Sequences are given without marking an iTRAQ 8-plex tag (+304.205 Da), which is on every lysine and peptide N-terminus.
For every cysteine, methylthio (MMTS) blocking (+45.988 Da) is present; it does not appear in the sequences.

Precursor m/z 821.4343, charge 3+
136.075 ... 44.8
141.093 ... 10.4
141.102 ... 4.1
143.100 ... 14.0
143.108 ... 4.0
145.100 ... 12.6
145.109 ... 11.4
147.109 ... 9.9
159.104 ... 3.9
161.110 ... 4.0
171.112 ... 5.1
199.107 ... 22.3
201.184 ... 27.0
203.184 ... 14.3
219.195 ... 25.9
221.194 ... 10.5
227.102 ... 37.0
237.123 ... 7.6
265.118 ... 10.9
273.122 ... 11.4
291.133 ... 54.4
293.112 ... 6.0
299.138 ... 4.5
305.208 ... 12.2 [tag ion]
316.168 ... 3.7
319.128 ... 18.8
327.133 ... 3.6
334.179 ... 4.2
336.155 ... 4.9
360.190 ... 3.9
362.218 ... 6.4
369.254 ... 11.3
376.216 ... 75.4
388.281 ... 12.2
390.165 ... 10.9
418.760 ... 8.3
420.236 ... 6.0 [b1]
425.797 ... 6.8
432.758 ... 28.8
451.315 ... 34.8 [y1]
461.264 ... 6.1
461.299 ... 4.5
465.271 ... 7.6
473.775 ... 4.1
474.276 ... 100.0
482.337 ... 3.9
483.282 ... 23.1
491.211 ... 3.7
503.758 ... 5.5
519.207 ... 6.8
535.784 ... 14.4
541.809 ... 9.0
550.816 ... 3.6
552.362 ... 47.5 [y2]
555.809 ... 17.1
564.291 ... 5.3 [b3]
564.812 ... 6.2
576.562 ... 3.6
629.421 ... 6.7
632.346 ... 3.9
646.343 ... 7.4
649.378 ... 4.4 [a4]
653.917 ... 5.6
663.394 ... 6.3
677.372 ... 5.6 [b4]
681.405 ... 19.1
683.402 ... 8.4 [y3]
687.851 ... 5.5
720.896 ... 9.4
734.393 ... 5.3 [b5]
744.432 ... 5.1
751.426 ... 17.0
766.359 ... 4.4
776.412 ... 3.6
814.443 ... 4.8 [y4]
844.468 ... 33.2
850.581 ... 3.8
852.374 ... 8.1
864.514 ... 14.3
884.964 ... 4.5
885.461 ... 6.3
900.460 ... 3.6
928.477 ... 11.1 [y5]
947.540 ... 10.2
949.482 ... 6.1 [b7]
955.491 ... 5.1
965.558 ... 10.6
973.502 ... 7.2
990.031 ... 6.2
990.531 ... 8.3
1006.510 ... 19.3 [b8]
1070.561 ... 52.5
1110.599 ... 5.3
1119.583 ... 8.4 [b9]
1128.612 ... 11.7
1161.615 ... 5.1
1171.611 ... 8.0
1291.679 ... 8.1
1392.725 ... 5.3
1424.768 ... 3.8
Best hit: DSGIGSQGITNSINMMTK
Certainty: 99%
Modifications: only the fixed ones
Theoretical neutral mass: 2461.2766 Da
Precursor mass error: +1.8 ppm
Cleavages seen: 12 of 17
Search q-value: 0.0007
Observed mass: 2461.281 Da
Residues whose order the peaks leave open: S2-G3, S6-Q7, T10-I13

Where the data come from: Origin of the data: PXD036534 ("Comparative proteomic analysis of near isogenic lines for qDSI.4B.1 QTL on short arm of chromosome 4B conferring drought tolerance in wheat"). Organism(s): Triticum aestivum. The sample: strain: near-isogenic line pair qDSI.4B.1-8; material: flag leaf; time: 7 days after anthesis; fraction: 8. The proteins had been digested by trypsin. The measurements were made on Q Exactive HF.